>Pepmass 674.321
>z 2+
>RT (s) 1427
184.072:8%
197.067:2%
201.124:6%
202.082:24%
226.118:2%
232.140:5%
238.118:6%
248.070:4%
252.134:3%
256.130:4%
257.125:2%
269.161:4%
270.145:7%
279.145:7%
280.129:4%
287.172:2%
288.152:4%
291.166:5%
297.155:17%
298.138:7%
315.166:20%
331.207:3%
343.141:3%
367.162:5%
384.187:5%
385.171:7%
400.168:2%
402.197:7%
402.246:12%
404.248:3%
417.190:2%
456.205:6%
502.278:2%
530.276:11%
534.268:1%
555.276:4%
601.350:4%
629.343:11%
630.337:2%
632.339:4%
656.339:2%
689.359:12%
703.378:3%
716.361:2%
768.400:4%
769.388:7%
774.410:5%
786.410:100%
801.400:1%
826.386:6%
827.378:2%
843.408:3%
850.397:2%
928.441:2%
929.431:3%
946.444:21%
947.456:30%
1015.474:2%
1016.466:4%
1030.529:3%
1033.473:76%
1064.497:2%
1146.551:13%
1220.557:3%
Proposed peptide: NSISC[Carbamidomethyl]PGTEAVGR - very high
PTMs: carbamidomethylation on C5 | Molecular formula: C53H90N18O21S | Monoisotopic mass: 1346.6249 Da | Share of listed intensity explained: 70% | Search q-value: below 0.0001 | From protein: Leucine-rich repeat protein (LRRP) (LMXM_05_0150, E9AKB9) | Location: 225-237
Peak identities:
| m/z | ion |
|---|---|
| 786.41 | y8 |
| 1033.47 | y10 |
| 202.08 | b2 |
| 946.44 | y9 |
| 315.17 | b3 |
| 297.16 | b3-H2O |
| 1146.55 | y11 |
| 402.25 | y4 |
| 689.36 | y7 |
| 184.07 | b2-H2O |
| 402.20 | b4 |
| 769.39 | y8-NH3 |
| 385.17 | b4-NH3 |
| 298.14 | b3-NH3 |
| 201.12 | SI internal |
| 238.12 | PGT-H2O internal |
| 232.14 | y2 |
| 384.19 | b4-H2O |
| 256.13 | PGT internal |
| 632.34 | y6 |
| 768.40 | y8-H2O |
| 248.07 | SC[Carbamidomethyl] internal |
| 555.28 | PGTEAV internal |
| 331.21 | y3 |
| 287.17 | a3 |

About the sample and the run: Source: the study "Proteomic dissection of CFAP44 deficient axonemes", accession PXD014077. Derived from Leishmania mexicana MHOM/GT/2001/U1103. Recorded for this sample: strain: MHOM/GT/2001/U1103 Cas9 T7; material: flagellar skeletons (axonemes) of promastigotes; genotype: parental (Cas9 T7); extract: detergent- and salt-insoluble flagellar skeleton fraction. The peptides come from proteins digested with trypsin. Peptides were fragmented with HCD and the spectra were recorded on Q Exactive.